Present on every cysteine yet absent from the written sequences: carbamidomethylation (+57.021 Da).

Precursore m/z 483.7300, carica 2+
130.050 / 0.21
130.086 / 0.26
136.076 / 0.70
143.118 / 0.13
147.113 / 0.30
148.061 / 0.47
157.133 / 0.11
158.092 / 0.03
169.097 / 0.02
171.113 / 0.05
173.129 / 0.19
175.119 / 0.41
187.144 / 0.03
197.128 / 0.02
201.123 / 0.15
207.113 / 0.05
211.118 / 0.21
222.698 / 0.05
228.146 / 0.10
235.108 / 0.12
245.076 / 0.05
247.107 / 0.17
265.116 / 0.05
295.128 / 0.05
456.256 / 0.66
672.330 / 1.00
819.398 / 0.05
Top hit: ARIN[+0.9840]TDFE [confident, 98%]
Elemental formula: C41H63N11O16 | Calculated monoisotopic mass: 965.4454 Da | Error: +0.0 ppm | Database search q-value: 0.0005 | Taxon: Homo sapiens
Fragment assignments: 130.050 -> y1-H2O | 148.061 -> y1 | 211.118 -> b2-NH3 | 228.146 -> b2 | 295.128 -> y2 | 456.256 -> b4 | 672.330 -> b6 | 819.398 -> b7

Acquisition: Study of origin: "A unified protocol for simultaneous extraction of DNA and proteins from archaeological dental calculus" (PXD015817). The specimen is from Homo sapiens. Recorded for this sample: material: archaeological dental calculus. Protein digestion was performed with trypsin. Measurements were performed with Q Exactive as the instrument.